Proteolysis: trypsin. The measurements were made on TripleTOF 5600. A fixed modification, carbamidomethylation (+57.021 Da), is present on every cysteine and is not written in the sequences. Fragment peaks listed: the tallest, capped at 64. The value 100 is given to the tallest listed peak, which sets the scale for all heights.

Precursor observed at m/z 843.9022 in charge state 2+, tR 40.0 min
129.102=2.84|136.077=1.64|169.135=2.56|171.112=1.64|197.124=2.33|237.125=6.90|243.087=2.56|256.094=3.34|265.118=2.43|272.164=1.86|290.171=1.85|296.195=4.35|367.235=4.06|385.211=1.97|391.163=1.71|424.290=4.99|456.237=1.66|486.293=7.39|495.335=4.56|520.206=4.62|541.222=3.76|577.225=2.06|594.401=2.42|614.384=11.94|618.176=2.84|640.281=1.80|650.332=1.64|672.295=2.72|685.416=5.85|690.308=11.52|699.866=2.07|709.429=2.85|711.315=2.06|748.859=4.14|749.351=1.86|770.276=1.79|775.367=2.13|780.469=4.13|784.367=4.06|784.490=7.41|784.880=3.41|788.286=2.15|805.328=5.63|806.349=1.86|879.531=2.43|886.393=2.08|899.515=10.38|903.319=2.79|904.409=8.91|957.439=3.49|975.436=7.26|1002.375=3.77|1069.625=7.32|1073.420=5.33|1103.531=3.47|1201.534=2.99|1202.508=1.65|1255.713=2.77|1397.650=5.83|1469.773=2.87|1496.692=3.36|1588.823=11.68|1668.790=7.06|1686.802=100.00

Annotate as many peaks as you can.
mz,ion
290.17,y3
486.29,y5
614.38,y6
685.42,y7
784.49,y8
899.52,y9
1069.63,y11
1255.71,y13
265.12,b2
618.18,b5
788.29,b7
903.32,b8
1002.38,b9
1073.42,b10
1201.53,b11
1397.65,b13
1496.69,b14
748.86,b14²⁺
784.37,b15²⁺
272.16,y3-H2O
784.88,y15-NH3²⁺
391.16,b4-H3PO4
520.21,b5-H3PO4
577.23,b6-H3PO4
690.31,b7-H3PO4
770.28,b7-H2O
805.33,b8-H3PO4
904.41,b9-H3PO4
975.44,b10-H3PO4
1103.53,b11-H3PO4
650.33,b13-H3PO4²⁺
699.87,b14-H3PO4²⁺
1469.77,b15-H3PO4
775.37,b15-H2O²⁺
237.13,a2
1686.80,precursor
171.11,int(GL)
296.20,int(PVV)
367.24,int(PVVA)
385.21,int(GLDV)
424.29,int(KPVV)
136.08,imm. Y

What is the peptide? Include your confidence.
TYS[Phospho]GEGLDVAKPVVAT
Confidence: 0.95
Could also be: T[Phospho]YSGEGLDVAKPVVAT - 0.05